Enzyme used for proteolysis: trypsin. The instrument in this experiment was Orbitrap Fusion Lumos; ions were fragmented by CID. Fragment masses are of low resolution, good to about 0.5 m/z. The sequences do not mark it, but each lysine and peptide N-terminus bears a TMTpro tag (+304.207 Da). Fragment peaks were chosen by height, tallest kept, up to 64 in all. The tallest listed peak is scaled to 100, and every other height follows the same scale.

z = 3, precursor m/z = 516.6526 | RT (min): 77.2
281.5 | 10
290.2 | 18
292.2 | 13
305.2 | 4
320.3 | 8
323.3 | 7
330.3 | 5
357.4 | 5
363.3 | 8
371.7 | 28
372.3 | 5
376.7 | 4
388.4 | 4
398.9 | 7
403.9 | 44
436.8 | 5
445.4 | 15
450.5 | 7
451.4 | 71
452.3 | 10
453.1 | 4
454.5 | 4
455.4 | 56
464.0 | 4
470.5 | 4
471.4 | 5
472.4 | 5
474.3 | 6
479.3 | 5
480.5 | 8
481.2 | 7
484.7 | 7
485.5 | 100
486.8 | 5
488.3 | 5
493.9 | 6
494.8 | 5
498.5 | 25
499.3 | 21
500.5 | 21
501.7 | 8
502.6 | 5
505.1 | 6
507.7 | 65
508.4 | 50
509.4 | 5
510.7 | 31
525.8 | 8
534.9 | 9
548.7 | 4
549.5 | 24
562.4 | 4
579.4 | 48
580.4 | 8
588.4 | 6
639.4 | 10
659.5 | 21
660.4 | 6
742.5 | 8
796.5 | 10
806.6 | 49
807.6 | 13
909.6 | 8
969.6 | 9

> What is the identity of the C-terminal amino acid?
Lysine, K.

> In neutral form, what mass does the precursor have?
1546.936 Da, which is the difference m/z − 1.00728 multiplied by 3.

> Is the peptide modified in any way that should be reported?
No, none.

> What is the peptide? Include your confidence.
{"ALVAFYQK": 0.99}

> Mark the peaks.
m/z 290.2: y2²⁺
m/z 330.3: b4²⁺
m/z 371.7: y3²⁺
m/z 403.9: b5²⁺
m/z 445.4: y4²⁺
m/z 451.4: y1
m/z 452.3: y1 isotope
m/z 471.4: b2-H2O
m/z 485.5: b6²⁺
m/z 510.7: parent-H2O³⁺
m/z 549.5: b7²⁺
m/z 562.4: y2-NH3
m/z 579.4: y2
m/z 580.4: y2 isotope
m/z 588.4: b3
m/z 659.5: b4
m/z 660.4: b4 isotope
m/z 742.5: y3
m/z 806.6: b5
m/z 807.6: b5 isotope
m/z 969.6: b6

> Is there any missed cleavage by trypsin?
Count: 0.

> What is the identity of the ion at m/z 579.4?
The peak at m/z 579.4 belongs to y2, i.e. the last 2 residues (QK), charge 1+.